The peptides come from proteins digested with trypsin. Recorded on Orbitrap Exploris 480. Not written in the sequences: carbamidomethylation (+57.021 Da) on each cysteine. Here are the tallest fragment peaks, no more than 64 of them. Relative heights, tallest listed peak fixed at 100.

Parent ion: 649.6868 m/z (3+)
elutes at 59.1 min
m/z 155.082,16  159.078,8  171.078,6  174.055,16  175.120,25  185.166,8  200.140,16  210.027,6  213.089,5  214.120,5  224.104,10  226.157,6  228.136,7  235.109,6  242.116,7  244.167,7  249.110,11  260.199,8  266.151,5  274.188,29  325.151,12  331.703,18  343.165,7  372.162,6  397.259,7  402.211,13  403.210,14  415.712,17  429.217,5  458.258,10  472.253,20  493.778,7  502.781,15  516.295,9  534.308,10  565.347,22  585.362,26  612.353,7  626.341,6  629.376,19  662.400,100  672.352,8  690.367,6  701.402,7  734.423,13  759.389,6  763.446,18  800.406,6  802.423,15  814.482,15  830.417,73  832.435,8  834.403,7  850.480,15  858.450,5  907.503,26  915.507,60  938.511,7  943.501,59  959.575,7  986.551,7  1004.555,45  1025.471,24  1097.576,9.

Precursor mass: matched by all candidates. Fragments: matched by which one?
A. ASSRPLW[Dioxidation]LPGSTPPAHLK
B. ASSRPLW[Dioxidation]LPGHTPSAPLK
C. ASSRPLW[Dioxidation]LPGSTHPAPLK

Answer: A (ASSRPLW[Dioxidation]LPGSTPPAHLK). Matched b and y fragment ions: 19 for A, 14 for B and 17 for C.

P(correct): 0.90
What each peak is: y6 at 662.400; b7 at 830.417; a8 at 915.507; b8 at 943.501; y10 at 1004.555; y9 at 907.503; y5 at 565.347; b8 2+ at 472.253; y7 at 763.446; y6 2+ at 331.703; b7 2+ at 415.712; int. PG at 155.082; y10 2+ at 502.781; a7 at 802.423; y8 at 850.480; int. PPAH at 403.210; b4 at 402.211; int. PGS-H2O at 224.104; int. PPAHL at 516.295; b10 at 1097.576; y2 at 260.199; b2 at 159.078; y3 at 397.259; int. PGS at 242.116; int. PGST at 343.165; y10-H2O at 986.551; y17 2+ at 938.511; b6 at 612.353; y10-H2O 2+ at 493.778; int. PLW[Dioxidation] at 429.217; int. PPA at 266.151